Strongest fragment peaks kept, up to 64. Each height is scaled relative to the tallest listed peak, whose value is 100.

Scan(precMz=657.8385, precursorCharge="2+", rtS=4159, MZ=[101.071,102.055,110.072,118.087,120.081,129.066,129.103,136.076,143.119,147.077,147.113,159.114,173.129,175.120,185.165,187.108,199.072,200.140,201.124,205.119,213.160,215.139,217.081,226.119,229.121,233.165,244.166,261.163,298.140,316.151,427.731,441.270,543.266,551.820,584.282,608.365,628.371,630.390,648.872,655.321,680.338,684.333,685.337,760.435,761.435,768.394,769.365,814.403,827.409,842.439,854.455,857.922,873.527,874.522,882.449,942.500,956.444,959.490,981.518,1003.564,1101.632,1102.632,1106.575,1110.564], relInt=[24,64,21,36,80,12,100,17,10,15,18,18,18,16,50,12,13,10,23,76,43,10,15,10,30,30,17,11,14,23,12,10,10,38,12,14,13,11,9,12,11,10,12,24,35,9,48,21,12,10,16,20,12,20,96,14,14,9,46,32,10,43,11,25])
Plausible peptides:
1. IFGHEAGGIVESV	0.99
Modified residues: none | Chemical formula: C59H91N15O19 | Calculated monoisotopic mass: 1313.6616 Da | Error: +0.7 ppm | Intensity explained: 40% | Backbone bonds with an ion: 8 of 12 | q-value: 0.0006 | Cleavage: one end was not made by the enzyme | Stretches of unproven order: I1-F2, G3-E5
What each peak is:
| m/z | ion |
|---|---|
| 882.449 | b9 |
| 120.081 | imm(F) |
| 205.119 | y2 |
| 102.055 | imm(E) |
| 769.365 | b8 |
| 981.518 | b10 |
| 118.087 | y1 |
| 233.165 | a2 |
| 1110.564 | b11 |
| 316.151 | y3-H2O |
| 110.072 | imm(H) |
| 854.455 | a9 |
| 584.282 | b5 |
| 187.108 | y2-H2O |
| 655.321 | b6 |
| 261.163 | b2 |

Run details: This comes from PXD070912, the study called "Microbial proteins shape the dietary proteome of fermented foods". The sample: material: tempeh; extract: SDS lysate, S-Trap tryptic peptides. Protein digestion was performed with trypsin. MS2 spectra: HCD, acquired on Orbitrap Exploris 480.